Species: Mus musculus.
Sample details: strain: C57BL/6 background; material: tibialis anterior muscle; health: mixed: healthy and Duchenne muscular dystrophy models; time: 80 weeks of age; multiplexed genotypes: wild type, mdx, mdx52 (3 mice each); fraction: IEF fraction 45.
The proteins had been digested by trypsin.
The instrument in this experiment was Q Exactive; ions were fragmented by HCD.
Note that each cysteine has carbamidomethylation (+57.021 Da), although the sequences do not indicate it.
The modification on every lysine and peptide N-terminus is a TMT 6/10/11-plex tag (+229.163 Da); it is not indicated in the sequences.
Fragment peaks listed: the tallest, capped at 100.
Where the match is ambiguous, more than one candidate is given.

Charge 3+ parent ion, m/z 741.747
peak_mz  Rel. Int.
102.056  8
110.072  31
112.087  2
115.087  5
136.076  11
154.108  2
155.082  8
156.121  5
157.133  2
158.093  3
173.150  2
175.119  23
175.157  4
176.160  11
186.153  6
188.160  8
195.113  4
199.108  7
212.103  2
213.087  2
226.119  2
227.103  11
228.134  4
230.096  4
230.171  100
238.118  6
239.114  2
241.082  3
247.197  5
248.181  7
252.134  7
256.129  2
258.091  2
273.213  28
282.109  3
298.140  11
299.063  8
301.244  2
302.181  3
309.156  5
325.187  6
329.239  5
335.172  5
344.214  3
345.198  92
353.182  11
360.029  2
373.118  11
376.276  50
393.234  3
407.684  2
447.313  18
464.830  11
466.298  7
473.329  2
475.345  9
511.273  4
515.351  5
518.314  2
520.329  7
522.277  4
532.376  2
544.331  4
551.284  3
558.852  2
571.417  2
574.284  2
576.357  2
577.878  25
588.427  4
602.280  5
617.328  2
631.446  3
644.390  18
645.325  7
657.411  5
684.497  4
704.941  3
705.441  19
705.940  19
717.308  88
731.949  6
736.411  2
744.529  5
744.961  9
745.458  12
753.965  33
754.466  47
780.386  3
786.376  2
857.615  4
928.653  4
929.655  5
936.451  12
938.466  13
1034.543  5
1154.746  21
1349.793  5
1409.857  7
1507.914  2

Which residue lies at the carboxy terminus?
R = arginine.

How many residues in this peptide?
Residue count: 16.

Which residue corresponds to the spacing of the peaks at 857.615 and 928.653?
Gap of 71.038 observed, consistent with residue mass 71.037 for alanine (A).

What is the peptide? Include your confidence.
* DPCDPPGTPEAIIVKR [0.99]

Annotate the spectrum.
175.119  y1
532.376  y2
631.446  y3
744.529  y4
857.615  y5
928.653  y6
464.830  y6++
1154.746  y8
577.878  y8++
1409.857  y11
705.441  y11++
753.965  y12++
345.198  b1
602.280  b3
717.308  b4
158.093  y1-NH3
515.351  y2-NH3
744.961  y12-H2O++
745.458  y12-NH3++
574.284  a3
238.118  internal PGT-H2O
252.134  internal PPG
256.129  internal PGT
298.140  internal PEA
353.182  internal PPGT
373.118  internal PCD
102.056  imm E
112.087  imm R-NH3
230.171  whole tag
705.940  y11++ 13C
754.466  y12++ 13C

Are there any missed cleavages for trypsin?
The count is 1, after K15.

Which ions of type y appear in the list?
y1, y2, y3, y4, y5, y6, y8, y11 and y12.

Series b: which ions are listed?
b1, b3 and b4.